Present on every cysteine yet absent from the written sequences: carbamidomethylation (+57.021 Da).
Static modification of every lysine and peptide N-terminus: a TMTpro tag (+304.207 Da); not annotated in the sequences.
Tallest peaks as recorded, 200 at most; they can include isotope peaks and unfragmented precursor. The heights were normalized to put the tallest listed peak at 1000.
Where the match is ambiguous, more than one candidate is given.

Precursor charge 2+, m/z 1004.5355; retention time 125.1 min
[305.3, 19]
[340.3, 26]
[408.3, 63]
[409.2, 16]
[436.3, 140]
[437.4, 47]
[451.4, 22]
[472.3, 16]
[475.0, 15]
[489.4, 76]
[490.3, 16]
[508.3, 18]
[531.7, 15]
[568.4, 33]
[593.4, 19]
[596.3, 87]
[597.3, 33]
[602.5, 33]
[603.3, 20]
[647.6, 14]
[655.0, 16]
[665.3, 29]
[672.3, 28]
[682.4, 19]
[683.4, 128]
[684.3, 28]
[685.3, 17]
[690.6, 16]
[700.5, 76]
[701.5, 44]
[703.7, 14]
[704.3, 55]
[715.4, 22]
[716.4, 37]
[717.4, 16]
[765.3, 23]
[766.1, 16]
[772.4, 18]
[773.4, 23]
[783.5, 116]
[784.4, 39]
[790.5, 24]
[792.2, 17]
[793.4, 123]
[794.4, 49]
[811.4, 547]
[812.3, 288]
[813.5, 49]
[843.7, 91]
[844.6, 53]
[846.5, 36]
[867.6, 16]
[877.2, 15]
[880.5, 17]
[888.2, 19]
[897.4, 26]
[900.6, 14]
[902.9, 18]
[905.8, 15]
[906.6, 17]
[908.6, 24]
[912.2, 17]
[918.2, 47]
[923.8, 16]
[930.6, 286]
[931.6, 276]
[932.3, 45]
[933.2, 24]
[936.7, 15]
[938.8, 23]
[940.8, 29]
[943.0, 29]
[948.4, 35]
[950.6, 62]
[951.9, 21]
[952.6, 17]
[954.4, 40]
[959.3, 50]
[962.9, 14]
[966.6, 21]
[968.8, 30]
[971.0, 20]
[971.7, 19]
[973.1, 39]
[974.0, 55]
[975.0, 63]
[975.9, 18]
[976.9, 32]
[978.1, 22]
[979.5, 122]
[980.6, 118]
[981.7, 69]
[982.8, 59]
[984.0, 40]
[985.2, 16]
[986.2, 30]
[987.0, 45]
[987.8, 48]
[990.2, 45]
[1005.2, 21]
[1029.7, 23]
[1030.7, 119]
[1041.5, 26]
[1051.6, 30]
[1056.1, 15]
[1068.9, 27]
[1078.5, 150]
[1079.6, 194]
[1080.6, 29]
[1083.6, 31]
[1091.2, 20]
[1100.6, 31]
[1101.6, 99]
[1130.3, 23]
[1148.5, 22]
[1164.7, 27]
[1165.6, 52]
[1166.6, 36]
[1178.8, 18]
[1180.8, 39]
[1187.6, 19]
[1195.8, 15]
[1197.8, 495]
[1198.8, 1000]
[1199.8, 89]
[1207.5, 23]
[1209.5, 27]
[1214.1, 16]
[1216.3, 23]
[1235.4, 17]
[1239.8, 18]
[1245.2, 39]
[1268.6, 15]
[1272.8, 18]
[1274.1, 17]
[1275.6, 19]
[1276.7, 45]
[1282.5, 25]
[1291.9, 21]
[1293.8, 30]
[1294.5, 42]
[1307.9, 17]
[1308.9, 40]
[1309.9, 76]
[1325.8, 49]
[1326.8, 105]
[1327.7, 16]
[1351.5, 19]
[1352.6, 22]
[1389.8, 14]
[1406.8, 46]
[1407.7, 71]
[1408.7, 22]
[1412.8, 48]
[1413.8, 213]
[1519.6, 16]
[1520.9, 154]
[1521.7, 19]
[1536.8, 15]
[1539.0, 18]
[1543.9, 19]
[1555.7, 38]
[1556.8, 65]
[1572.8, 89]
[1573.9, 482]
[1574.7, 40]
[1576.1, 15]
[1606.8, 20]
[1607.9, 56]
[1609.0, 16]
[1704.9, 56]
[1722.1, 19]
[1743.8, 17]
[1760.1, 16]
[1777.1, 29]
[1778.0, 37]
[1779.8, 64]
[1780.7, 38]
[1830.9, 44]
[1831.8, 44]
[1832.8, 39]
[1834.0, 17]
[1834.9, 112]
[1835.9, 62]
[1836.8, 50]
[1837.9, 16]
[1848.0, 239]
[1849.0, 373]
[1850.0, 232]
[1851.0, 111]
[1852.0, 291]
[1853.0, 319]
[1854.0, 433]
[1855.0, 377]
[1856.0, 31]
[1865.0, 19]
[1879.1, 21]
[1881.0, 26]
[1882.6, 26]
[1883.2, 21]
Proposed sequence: MCSQPAVSQLLSNIR
Confidence in the match: high
Close rivals: nothing close
Modified residues: only the fixed ones | Molecular formula: C78[13C]7H147N23[15N]2O26S2 | Monoisotopic mass: 2007.0566 Da | Mass error: -0.1 ppm | Cleavages seen: 11 of 14 | Organism: Homo sapiens | Measured neutral mass: 2007.056 Da | Order not fixed by the main ion series: S12-R15
Identified fragments:
811.4  b4
1197.8  y11
812.3  b4 13C
930.6  y8
1078.5  b7
436.3  b1
683.4  b3
793.4  b4-H2O
979.5  b6
783.5  a4
843.7  y7
1572.8  y14
596.3  b2
489.4  y4
408.3  a1
844.6  y7 13C
1165.6  b8
1325.8  y12
1412.8  y13
437.4  b1 13C
1406.8  b10
1276.7  b9-NH3
1180.8  y11-NH3
1166.6  b8 13C
597.3  b2 13C
602.5  y5
568.4  a2
1100.6  y10
1293.8  b9
665.3  b3-H2O
684.3  b3 13C
908.6  b5
1029.7  y9
715.4  y6
1148.5  b8-NH3
490.3  y4 13C

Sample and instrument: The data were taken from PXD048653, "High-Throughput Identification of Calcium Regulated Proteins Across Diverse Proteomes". Sampled organism(s): Homo sapiens. Conditions of this sample: strain: HEK293T; material: cell lysate, soluble fraction after heating; treatment: thermal gradient 42-62 °C (PISA); fraction: 2. Peptides were generated by digestion with trypsin. The instrument in this experiment was Orbitrap Eclipse; ions were fragmented by CID. The fragment scans are low resolution (about ±0.5 m/z).